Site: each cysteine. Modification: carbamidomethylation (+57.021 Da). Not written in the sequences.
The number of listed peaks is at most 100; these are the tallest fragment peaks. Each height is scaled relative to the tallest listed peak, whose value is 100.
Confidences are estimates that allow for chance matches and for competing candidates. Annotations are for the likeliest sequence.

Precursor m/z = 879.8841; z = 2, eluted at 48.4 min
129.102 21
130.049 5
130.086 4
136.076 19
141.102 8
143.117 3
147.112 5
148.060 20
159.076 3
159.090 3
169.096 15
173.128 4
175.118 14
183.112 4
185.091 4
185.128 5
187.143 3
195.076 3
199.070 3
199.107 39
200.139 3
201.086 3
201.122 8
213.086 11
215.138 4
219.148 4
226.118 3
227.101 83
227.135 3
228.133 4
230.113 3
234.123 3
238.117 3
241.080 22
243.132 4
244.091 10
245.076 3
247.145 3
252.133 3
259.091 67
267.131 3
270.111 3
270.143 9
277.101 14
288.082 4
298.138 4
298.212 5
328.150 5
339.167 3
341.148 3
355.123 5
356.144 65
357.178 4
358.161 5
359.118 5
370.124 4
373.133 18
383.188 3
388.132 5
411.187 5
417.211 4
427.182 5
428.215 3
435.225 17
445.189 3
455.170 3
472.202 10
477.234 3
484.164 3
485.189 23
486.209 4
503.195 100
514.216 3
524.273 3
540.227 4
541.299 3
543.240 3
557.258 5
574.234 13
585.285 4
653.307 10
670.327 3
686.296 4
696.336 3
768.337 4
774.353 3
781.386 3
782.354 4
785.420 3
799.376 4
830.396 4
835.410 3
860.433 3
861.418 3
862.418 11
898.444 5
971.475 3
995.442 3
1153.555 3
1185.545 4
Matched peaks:
y_1 +E	148.060
y_2 +E	277.101
y_4 +PE	503.195
y_5 +A	574.234
b_2 +LA	185.128
b_3 +L	298.212
b_5 +EN	541.299
b_6 +E	670.327
b_7 +E	799.376
b_8 +V	898.444
y_1-H2O	130.049
y_2-H2O	259.091
y_3-H2O	388.132
y_4-H2O	485.189
b_5-NH3	524.273
b_6-NH3	653.307
b_7-NH3	782.354
internal GDA	244.091
internal DGD	288.082
internal APE	298.138
internal LEN-H2O	339.167
internal ENE-H2O	355.123
internal PEE	356.144
internal LEN	357.178
internal EEV	358.161
internal DGDA	359.118
internal ENE	373.133
internal APEE	427.182
internal ALEN	428.215
internal NEEV	472.202
Top candidate: LALENEEVDGDAPEEE - secure
Modifications: none
Calculated monoisotopic mass: 1757.7479 Da
Mass error: +3.2 ppm
Cleavages seen: 10 of 15
From protein: S1 motif domain-containing protein (PTTT1_LOCUS52902, A0A8J9X8M4)
Location: 305-320
Organism: Phaeodactylum tricornutum
Neutral mass: 1757.754 Da

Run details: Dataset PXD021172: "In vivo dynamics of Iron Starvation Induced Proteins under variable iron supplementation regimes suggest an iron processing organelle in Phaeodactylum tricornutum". Taxonomy: Phaeodactylum tricornutum. Proteins were digested with trypsin. Instrument used: Q Exactive Plus.